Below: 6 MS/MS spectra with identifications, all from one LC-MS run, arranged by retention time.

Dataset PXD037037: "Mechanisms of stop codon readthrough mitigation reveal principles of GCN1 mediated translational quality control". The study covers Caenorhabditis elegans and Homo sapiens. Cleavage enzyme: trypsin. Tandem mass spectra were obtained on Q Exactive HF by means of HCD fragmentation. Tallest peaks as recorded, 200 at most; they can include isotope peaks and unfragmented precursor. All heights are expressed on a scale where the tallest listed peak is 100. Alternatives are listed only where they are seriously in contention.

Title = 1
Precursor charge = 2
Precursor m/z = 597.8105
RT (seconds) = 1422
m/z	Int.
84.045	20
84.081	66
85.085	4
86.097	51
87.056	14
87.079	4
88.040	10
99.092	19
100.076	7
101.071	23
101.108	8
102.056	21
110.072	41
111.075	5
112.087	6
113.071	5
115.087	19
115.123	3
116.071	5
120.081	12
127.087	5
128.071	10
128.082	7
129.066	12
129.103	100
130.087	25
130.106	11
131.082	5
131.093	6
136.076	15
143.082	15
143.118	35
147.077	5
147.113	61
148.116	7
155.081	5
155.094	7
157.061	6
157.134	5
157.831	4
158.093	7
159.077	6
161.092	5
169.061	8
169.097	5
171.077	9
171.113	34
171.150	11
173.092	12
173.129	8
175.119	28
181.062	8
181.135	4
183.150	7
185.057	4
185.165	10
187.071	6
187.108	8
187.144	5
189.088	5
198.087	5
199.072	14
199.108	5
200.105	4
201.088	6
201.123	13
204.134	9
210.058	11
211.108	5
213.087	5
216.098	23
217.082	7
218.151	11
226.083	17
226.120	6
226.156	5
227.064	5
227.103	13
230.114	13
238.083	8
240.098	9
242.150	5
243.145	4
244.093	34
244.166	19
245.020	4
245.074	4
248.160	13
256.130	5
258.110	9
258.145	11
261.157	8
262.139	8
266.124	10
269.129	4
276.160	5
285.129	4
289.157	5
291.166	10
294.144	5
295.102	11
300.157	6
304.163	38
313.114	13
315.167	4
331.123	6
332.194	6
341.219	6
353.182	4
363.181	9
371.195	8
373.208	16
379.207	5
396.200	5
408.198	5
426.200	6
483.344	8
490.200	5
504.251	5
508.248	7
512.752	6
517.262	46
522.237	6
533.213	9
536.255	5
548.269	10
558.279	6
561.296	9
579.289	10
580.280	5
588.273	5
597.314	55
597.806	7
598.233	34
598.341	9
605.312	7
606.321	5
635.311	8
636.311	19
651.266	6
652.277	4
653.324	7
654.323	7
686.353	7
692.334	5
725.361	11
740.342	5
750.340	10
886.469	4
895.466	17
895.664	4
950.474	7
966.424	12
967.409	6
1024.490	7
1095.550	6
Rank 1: VAEGLAHPESGK, probability 99%
Fragment matches:
147.113 → y1
204.134 → y2
291.166 → y3
517.262 → y5
725.361 → y7
363.181 → y7++
895.466 → y9
1024.490 → y10
512.752 → y10++
1095.550 → y11
548.269 → y11++
171.113 → b2
300.157 → b3
129.103 → y1-H2O
130.087 → y1-NH3
187.108 → y2-NH3
636.311 → y6-H2O
504.251 → y10-NH3++
379.207 → b8-H2O++
143.118 → a2
597.806 → parent++
240.098 → int AEG-H2O
242.150 → int GLA
258.110 → int AEG
371.195 → int AEGL
84.045 → immonium E-H2O
84.081 → immonium K-NH3
86.097 → immonium L/I
101.108 → immonium K
102.056 → immonium E
110.072 → immonium H
85.085 → immonium K-NH3 M+1
111.075 → immonium H M+1
130.106 → y1-H2O M+1
148.116 → y1 M+1

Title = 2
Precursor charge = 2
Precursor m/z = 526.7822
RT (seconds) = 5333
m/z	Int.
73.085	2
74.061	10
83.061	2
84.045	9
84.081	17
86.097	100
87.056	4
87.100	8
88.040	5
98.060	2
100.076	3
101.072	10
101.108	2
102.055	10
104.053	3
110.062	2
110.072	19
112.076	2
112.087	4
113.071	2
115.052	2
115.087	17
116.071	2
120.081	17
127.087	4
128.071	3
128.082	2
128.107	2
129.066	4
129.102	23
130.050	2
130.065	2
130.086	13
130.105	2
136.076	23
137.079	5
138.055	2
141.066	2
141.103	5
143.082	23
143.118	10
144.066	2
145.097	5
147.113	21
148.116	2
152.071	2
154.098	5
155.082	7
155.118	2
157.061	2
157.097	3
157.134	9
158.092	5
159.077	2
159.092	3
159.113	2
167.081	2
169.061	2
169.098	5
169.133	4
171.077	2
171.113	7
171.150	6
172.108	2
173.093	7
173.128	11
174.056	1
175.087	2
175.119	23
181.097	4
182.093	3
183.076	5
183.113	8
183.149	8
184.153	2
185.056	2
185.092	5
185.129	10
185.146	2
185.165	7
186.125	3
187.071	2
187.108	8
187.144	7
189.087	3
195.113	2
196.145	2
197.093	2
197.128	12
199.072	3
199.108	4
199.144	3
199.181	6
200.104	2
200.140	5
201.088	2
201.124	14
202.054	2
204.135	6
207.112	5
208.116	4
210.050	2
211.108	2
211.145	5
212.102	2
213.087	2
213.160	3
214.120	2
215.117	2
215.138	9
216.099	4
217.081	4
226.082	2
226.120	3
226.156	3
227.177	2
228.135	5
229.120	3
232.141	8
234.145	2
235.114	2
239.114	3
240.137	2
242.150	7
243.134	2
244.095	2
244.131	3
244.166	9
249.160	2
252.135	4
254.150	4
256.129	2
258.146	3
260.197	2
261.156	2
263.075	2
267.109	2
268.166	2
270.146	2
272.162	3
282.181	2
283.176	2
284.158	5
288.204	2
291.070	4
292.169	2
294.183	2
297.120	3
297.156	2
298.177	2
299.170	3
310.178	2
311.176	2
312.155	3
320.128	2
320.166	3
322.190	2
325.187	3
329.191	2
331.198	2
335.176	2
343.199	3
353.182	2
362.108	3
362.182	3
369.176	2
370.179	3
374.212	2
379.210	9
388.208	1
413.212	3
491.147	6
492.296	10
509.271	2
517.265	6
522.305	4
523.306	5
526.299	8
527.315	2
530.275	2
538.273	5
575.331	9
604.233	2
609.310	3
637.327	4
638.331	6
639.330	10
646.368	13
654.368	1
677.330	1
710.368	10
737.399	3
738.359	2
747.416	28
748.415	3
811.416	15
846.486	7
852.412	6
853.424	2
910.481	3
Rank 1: AAVTAM[+15.9949]LFGR, probability 99%
Fragment matches:
175.119 → y1
232.141 → y2
379.210 → y3
492.296 → y4
639.330 → y5
320.166 → y5++
710.368 → y6
811.416 → y7
910.481 → y8
143.082 → b2
242.150 → b3
343.199 → b4
158.092 → y1-NH3
215.117 → y2-NH3
362.182 → y3-NH3
575.331 → y5-CH4SO
646.368 → y6-CH4SO
747.416 → y7-CH4SO
846.486 → y8-CH4SO
325.187 → b4-H2O
115.087 → a2
254.150 → int AVT-H2O
272.162 → int AVT
320.128 → int TAM[+15.9949]
74.061 → immonium T
86.097 → immonium L/I
104.053 → immonium M
112.087 → immonium R-NH3
120.081 → immonium F
87.100 → immonium L/I M+1
748.415 → y7-CH4SO M+1

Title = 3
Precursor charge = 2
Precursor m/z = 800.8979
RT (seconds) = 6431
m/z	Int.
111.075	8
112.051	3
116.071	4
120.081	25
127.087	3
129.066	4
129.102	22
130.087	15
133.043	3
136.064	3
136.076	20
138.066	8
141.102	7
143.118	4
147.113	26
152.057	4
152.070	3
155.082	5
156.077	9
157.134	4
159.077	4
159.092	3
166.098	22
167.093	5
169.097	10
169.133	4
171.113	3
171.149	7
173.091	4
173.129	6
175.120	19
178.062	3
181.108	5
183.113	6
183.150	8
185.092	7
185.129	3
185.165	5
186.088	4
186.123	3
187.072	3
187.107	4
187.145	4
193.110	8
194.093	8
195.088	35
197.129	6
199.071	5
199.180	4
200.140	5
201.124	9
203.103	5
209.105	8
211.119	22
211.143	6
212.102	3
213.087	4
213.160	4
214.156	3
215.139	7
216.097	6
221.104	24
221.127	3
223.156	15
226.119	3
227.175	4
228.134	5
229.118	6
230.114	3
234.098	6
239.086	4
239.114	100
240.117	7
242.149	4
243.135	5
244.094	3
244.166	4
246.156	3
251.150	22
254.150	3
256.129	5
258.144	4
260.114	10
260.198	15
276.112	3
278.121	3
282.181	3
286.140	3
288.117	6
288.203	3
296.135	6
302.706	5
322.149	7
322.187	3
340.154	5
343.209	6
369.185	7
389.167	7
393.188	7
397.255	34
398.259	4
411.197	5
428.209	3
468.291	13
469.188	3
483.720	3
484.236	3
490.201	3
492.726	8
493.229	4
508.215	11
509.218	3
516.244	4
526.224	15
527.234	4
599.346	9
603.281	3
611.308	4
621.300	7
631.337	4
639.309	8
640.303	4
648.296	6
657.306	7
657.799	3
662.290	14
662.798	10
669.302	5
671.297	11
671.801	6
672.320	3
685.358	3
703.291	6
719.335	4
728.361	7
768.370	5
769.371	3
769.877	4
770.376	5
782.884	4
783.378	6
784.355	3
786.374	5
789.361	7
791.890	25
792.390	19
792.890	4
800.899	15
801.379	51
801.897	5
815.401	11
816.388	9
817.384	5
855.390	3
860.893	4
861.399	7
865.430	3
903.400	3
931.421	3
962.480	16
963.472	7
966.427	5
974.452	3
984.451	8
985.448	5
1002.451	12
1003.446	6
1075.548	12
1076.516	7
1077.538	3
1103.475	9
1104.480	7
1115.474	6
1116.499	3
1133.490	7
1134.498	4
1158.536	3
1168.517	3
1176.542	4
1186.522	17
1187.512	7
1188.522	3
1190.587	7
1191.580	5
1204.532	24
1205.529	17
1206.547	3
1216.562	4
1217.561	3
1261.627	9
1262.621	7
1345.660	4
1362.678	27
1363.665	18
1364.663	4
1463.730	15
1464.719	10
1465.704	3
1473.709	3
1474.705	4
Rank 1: HTTADIFSEMAHIK, probability 99%
Fragment matches:
147.113 → y1
260.198 → y2
397.255 → y3
468.291 → y4
815.401 → y7
962.480 → y8
1075.548 → y9
1190.587 → y10
1261.627 → y11
1362.678 → y12
1463.730 → y13
239.114 → b2
411.197 → b4
526.224 → b5
639.309 → b6
786.374 → b7
1002.451 → b9
1133.490 → b10
1204.532 → b11
671.297 → b12++
129.102 → y1-H2O
130.087 → y1-NH3
1345.660 → y12-NH3
221.104 → b2-H2O
322.149 → b3-H2O
393.188 → b4-H2O
508.215 → b5-H2O
621.300 → b6-H2O
768.370 → b7-H2O
855.390 → b8-H2O
428.209 → b8-H2O++
984.451 → b9-H2O
492.726 → b9-H2O++
1115.474 → b10-H2O
1186.522 → b11-H2O
662.290 → b12-H2O++
211.119 → a2
974.452 → a9
1176.542 → a11
791.890 → parent-H2O++
155.082 → int TA-H2O
159.077 → int AD-CO
173.091 → int TA
185.092 → int TT-H2O
187.072 → int AD
201.124 → int DI-CO
203.103 → int TT
223.156 → int HI-CO
229.118 → int DI
251.150 → int HI
288.117 → int TAD
322.187 → int AHI
389.167 → int TTAD
469.188 → int EMAH
120.081 → immonium F
240.117 → b2 M+1
398.259 → y3 M+1
493.229 → b9-H2O++ M+1
509.218 → b5-H2O M+1
671.801 → b12++ M+1
769.371 → b7-H2O M+1
792.390 → parent-H2O++ M+1
792.890 → parent-H2O++ M+2
985.448 → b9-H2O M+1
1003.446 → b9 M+1
1134.498 → b10 M+1
1191.580 → y10 M+1
1205.529 → b11 M+1
1262.621 → y11 M+1

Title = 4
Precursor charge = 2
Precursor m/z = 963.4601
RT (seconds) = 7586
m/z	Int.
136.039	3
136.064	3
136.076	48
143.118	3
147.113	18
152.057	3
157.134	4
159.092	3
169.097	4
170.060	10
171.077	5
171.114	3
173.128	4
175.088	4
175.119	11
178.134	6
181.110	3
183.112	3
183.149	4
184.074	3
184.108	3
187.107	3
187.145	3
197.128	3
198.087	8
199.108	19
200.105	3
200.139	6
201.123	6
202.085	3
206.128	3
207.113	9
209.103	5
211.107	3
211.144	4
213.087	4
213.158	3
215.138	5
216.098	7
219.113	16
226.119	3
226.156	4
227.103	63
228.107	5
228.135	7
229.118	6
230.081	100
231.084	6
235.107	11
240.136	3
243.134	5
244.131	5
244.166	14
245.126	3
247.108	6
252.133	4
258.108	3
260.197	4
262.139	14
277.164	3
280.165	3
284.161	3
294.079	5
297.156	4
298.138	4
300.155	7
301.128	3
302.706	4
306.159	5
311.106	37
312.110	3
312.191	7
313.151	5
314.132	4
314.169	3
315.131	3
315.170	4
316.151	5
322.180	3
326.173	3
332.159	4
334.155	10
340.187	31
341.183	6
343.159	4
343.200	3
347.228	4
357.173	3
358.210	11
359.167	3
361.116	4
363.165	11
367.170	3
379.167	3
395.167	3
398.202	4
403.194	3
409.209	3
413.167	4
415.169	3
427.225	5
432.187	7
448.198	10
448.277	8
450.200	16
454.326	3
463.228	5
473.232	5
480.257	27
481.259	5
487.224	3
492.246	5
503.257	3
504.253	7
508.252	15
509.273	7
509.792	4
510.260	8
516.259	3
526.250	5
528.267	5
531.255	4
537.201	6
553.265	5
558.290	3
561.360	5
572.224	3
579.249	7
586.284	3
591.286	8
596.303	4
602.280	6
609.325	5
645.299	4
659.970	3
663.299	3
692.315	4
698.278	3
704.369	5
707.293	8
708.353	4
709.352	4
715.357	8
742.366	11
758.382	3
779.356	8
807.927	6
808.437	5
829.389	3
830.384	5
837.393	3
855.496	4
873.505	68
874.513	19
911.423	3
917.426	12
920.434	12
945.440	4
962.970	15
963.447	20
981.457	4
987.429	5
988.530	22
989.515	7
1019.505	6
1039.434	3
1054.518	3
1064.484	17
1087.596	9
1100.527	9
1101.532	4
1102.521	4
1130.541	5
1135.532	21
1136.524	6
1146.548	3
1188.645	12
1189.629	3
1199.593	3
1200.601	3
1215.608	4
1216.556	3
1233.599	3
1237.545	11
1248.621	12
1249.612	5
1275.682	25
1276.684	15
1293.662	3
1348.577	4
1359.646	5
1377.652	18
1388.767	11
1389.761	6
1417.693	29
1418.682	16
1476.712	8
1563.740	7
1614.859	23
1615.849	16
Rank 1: YAQSVELAFSDIEDNPK, probability 99%
Fragment matches:
147.113 → y1
244.166 → y2
358.210 → y3
473.232 → y4
602.280 → y5
715.357 → y6
830.384 → y7
917.426 → y8
1064.484 → y9
1135.532 → y10
1248.621 → y11
1377.652 → y12
1476.712 → y13
1563.740 → y14
235.107 → b2
363.165 → b3
450.200 → b4
226.156 → y2-H2O
341.183 → y3-NH3
1359.646 → y12-H2O
837.393 → y15-H2O++
432.187 → b4-H2O
531.255 → b5-H2O
207.113 → a2
298.138 → int SVE-H2O
314.169 → int ELA
316.151 → int SVE
136.076 → immonium Y

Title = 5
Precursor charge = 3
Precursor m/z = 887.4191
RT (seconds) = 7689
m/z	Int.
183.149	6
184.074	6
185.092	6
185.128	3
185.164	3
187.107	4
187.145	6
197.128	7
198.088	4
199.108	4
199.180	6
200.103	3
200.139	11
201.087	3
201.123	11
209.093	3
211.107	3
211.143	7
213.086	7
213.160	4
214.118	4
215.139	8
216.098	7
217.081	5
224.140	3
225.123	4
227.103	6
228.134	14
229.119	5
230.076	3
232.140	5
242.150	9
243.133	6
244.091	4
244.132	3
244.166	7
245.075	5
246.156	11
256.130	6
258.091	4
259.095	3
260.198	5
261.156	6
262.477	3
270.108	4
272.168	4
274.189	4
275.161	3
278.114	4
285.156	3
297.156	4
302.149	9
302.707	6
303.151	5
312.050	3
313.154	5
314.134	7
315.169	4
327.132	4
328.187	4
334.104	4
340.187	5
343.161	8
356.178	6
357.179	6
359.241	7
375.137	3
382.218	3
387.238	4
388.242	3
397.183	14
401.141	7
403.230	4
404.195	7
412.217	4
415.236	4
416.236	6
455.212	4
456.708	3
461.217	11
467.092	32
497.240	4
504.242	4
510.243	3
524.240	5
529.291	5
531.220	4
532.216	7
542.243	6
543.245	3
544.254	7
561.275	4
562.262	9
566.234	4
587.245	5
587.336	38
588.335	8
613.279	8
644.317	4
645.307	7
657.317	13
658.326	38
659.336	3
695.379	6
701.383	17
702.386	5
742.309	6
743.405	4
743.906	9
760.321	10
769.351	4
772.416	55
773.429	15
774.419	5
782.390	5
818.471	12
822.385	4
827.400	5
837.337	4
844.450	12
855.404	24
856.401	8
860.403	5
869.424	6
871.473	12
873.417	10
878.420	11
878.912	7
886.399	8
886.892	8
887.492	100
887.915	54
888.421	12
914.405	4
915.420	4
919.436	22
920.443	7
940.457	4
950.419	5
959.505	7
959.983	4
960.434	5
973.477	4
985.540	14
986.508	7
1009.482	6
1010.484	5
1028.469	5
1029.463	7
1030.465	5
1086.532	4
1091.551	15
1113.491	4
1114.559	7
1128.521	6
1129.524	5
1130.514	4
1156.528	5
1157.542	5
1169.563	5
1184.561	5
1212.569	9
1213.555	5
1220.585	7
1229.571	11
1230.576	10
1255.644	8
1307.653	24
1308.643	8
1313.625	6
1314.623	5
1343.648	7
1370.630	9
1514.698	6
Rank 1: SPELDAM[+15.9949]LSSVGGGNDENVANPMLAR, probability 99%
Fragment matches:
246.156 → y2
359.241 → y3
587.336 → y5
701.383 → y6
772.416 → y7
871.473 → y8
985.540 → y9
1114.559 → y10
1229.571 → y11
1343.648 → y12
1514.698 → y15
185.092 → b2
314.134 → b3
542.243 → b5
613.279 → b6
760.321 → b7
873.417 → b8
960.434 → b9
1212.569 → y11-NH3
524.240 → b5-H2O
742.309 → b7-H2O
855.404 → b8-H2O
1029.463 → b10-H2O
1128.521 → b11-H2O
214.118 → int VGG
285.156 → int NVA
340.187 → int PEL
343.161 → int ENV
455.212 → int PELD
543.245 → b5 M+1
588.335 → y5 M+1
702.386 → y6 M+1
856.401 → b8-H2O M+1
1030.465 → b10-H2O M+1
1129.524 → b11-H2O M+1
1230.576 → y11 M+1

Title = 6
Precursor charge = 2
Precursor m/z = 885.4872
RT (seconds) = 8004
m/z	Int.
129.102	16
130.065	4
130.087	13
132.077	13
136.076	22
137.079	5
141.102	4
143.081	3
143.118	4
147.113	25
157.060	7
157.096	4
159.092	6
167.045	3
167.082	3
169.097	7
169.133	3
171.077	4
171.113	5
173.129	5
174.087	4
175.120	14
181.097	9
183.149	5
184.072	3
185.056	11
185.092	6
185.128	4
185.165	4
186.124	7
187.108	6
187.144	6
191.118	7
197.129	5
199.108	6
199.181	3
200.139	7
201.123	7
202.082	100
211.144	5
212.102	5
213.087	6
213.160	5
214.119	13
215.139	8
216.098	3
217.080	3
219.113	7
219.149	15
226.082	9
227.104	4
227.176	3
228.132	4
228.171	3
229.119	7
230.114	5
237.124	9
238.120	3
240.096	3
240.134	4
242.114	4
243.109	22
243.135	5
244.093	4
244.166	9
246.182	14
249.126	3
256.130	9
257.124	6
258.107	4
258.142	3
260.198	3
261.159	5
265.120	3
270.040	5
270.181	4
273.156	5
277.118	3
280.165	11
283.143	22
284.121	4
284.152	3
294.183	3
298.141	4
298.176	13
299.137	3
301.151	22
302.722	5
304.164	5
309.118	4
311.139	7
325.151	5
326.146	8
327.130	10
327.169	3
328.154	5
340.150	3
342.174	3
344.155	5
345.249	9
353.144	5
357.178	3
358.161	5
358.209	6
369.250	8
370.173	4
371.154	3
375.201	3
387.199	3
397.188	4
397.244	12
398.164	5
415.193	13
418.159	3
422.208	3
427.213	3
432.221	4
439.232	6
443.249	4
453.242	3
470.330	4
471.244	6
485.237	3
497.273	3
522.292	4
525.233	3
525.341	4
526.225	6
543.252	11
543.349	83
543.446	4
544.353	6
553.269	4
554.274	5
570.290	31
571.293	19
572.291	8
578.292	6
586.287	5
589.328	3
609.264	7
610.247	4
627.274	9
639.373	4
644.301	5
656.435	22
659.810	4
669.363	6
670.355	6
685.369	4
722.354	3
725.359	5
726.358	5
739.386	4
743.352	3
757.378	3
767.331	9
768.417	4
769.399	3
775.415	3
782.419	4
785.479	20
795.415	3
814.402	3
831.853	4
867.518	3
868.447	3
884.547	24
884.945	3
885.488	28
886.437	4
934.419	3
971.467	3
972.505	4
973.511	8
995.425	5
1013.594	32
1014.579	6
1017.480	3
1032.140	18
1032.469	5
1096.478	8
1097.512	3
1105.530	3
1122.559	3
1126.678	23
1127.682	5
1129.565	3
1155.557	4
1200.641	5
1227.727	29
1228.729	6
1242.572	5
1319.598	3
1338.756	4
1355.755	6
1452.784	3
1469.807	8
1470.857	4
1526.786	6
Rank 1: SNVNQTLEVELPTVVK, probability 99%
Fragment matches:
147.113 → y1
246.182 → y2
345.249 → y3
543.349 → y5
656.435 → y6
785.479 → y7
1013.594 → y9
1126.678 → y10
1227.727 → y11
1469.807 → y13
202.082 → b2
301.151 → b3
415.193 → b4
543.252 → b5
644.301 → b6
757.378 → b7
129.102 → y1-H2O
130.087 → y1-NH3
228.171 → y2-H2O
525.341 → y5-H2O
867.518 → y8-NH3
1338.756 → y12-NH3
1452.784 → y13-NH3
184.072 → b2-H2O
185.056 → b2-NH3
283.143 → b3-H2O
284.121 → b3-NH3
397.188 → b4-H2O
398.164 → b4-NH3
526.225 → b5-NH3
627.274 → b6-NH3
1097.512 → b10-NH3
174.087 → a2
273.156 → a3
387.199 → a4
885.488 → parent++
171.113 → int PT-CO
173.129 → int TV-CO
181.097 → int PT-H2O
183.149 → int LP-CO
186.124 → int NV-CO
187.144 → int TL-CO
197.129 → int TL-H2O
199.108 → int PT
201.123 → int TV
211.144 → int LP
212.102 → int QT-H2O
214.119 → int NV
215.139 → int TL
229.119 → int EV
230.114 → int QT
243.109 → int NQ
243.135 → int LE
280.165 → int PTV-H2O
298.176 → int PTV
326.146 → int NQT-H2O
340.150 → int EVE-H2O
344.155 → int NQT
358.161 → int EVE
397.244 → int PTVV
443.249 → int TLEV
471.244 → int LEVE
544.353 → y5 M+1
1127.682 → y10 M+1
1228.729 → y11 M+1
Further peaks fit a co-eluting peptide: FALDPGGSSYDRERESPDEIVDSDQWTLAER (4+, m/z 885.91): y1 175.120, b2 219.113, y2 304.164, y3 375.201, y5 589.328, y6 775.415, y9 1105.530